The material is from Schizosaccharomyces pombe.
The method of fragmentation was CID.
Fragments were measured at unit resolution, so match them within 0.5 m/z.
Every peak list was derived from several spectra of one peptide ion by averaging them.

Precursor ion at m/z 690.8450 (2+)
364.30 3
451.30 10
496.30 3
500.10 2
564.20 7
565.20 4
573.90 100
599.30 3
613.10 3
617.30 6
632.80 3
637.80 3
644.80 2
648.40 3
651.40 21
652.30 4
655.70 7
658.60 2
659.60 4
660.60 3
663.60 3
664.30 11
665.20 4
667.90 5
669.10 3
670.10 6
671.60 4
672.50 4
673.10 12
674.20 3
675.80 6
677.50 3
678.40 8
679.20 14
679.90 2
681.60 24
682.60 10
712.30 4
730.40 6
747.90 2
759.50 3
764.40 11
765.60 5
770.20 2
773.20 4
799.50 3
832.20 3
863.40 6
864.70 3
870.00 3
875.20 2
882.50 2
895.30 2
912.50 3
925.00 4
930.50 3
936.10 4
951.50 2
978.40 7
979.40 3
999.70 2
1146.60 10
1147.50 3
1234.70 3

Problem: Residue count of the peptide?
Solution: Residue count: 13.

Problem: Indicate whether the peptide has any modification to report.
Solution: Yes, as follows: carbamidomethylation on C12.

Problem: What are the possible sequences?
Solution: FSPADVISLSGC[+57.0215]K
How sure: 99%
Other candidates: none

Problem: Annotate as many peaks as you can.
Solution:
364.30: y3
451.30: y4
500.10: b5-H2O
564.20: y5
573.90: y11²⁺
599.30: b6-H2O
617.30: b6
651.40: y6
652.30: y6 M+1
681.60: parent-H2O²⁺
712.30: b7-H2O
730.40: b7
764.40: y7
765.60: y7 M+1
799.50: b8-H2O
863.40: y8
912.50: b9-H2O
930.50: b9
978.40: y9
979.40: y9 M+1
1146.60: y11
1147.50: y11 M+1
1234.70: b12